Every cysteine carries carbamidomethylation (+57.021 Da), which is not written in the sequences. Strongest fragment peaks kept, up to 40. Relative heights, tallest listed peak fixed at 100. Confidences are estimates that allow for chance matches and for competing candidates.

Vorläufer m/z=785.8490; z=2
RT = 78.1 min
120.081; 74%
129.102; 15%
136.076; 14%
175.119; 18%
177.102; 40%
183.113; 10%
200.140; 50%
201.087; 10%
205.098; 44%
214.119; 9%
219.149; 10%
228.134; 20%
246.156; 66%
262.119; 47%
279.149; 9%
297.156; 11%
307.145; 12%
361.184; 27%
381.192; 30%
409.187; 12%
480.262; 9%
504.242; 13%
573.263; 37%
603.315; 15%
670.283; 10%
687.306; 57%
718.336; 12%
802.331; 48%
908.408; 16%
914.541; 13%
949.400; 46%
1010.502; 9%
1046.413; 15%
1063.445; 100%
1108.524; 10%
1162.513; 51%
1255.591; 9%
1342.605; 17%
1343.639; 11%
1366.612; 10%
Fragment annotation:
- 120.081: Imm-F
- 175.119: y(1)
- 177.102: a(2)
- 205.098: b(2)
- 214.119: int. VN
- 246.156: y(2)
- 262.119: b(3)
- 361.184: y(3)
- 381.192: a(4)
- 409.187: b(4)
- 573.263: y(5)
- 670.283: y(6)-NH3
- 687.306: y(6)
- 802.331: y(7)
- 949.400: y(8)
- 1046.413: y(9)-NH3
- 1063.445: y(9)
- 1162.513: y(10)
- 1366.612: y(12)
First choice: GFGFVNFDNPDDAR (99%)
Monoisotopic mass: 1569.6848 Da; Precursor error: -0.9 ppm; Matched intensity: 72%; Cleavages seen: 11 of 13; Species: Solanum lycopersicum; Neutral mass: 1569.683 Da

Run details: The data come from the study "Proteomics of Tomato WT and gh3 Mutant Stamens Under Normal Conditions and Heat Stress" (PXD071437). In terms of species, the sample is from Solanum lycopersicum. The sample: strain: Micro-Tom; material: stamens from 10 mm floral buds. Digestion was done with trypsin. Data acquired on Q Exactive.